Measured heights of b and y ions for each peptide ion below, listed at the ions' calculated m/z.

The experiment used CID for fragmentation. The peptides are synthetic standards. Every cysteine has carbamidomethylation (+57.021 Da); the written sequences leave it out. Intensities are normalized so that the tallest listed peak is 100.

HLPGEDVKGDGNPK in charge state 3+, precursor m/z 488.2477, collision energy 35
244.166	4	y2
251.150	34	b2
358.208	9	y3
374.685	1	b7++
407.725	69	y8++
415.230	8	y4
438.732	3	b8++
465.238	8	y9++
467.243	3	b9++
524.757	5	b10++
530.257	1	y5
534.267	2	b5
558.270	3	y11++
587.278	21	y6
606.796	100	y12++
610.289	3	b12++
649.294	26	b6
658.815	1	b13++
663.338	18	y13++
715.373	5	y7
748.362	10	b7